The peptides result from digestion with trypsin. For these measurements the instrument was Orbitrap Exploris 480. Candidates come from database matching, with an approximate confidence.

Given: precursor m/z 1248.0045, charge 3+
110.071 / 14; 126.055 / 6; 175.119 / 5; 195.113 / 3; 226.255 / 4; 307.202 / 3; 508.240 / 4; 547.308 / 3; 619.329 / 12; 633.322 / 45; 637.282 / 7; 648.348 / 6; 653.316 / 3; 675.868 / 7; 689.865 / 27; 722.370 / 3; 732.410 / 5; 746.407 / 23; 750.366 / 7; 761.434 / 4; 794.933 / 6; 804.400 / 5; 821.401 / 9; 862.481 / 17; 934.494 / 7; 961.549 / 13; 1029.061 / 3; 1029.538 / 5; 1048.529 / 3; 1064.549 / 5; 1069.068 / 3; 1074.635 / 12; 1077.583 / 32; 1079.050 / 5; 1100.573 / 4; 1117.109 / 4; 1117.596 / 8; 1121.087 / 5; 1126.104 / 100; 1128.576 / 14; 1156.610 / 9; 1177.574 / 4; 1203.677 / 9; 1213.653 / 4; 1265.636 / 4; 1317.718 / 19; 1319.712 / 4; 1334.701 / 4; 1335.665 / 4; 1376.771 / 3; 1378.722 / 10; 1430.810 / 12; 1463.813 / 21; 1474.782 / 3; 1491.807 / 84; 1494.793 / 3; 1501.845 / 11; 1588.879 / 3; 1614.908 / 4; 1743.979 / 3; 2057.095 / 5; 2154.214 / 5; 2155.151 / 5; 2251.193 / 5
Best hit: DLGNTFRPQVHLLPPPSEELALNELVTLTC(+57.02)LVR
Probability: 99%
Competing matches: nothing close
Mods: carbamidomethylation on C30
Monoisotopic mass: 3740.9924 Da
Precursor mass error: -0.2 ppm
Matched intensity: 83%
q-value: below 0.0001
Residues whose order the peaks leave open: D1-R7, P8-V10, P16-E18, C30-V32
Ions assigned:
  110.07 imm(H)
  175.12 y1
  195.11 internal PP
  508.24 internal PPPSE
  547.31 y4
  633.32 b11^2
  637.28 internal PPPSEE
  648.35 y5
  653.32 internal PPSEEL
  689.87 b12^2
  746.41 b13^2
  761.43 y6
  794.93 b14^2
  804.40 b7
  862.48 y7
  961.55 y8
  1064.55 b19^2
  1069.07 y19-NH3^2
  1074.64 y9
  1077.58 y19^2
  1117.11 y20-H2O^2
  1117.60 y20-NH3^2
  1121.09 b20^2
  1126.10 y20^2
  1128.58 b10
  1156.61 b21^2
  1203.68 y10
  1265.64 b11
  1317.72 y11
  1334.70 b24^2
  1378.72 b12
  1430.81 y12
  1463.81 a13
  1474.78 b13-NH3
  1491.81 b13
  1501.85 y13
  1743.98 y15
  2057.10 y18
  2251.19 y20